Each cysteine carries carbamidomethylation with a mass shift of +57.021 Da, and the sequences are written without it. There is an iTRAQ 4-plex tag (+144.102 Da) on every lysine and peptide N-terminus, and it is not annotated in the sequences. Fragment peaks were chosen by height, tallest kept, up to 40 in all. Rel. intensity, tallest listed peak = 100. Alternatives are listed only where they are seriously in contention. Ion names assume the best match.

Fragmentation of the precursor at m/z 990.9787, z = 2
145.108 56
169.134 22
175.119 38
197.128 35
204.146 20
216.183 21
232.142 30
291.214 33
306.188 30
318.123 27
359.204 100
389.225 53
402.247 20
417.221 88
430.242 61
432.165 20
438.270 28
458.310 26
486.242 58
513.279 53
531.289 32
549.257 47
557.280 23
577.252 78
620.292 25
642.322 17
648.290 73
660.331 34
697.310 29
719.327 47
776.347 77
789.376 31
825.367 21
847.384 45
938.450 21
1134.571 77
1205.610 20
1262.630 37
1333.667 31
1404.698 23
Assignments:
cleaved tag: 145.108
internal PV-CO: 169.134
y1+: 175.119
internal PV: 197.128
a1+: 204.146
b1+: 232.142
y2-NH3+: 318.123
a3+: 389.225
b3+: 417.221
y3-NH3+: 432.165
internal PVLQ: 438.270
a4+: 549.257
b4+: 577.252
a5+: 620.292
b5+: 648.290
y5+: 697.310
b6+: 719.327
b7+: 776.347
y6+: 825.367
b8+: 847.384
y7+: 938.450
y9+: 1134.571
y10+: 1205.610
y11+: 1262.630
y12+: 1333.667
y13+: 1404.698
Best hit: SGQCAAGAPVLQFTNCR [99%]
Monoisotopic mass: 1979.9428 Da | Intensity explained: 66% | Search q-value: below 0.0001 | Protein match: N-acetylglucosamine-6-phosphate deacetylase (Amdhd2, Q8JZV7) | Precursor neutral mass: 1979.943 Da | Residues whose order the peaks leave open: G2-Q3, P9-V10, F13-C16

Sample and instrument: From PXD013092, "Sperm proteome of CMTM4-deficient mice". Species: Mus musculus. Sample details: material: sperm; itraq mix: Cmtm4 knockout and wild type. Protein cleavage by trypsin. Data acquired on Q Exactive.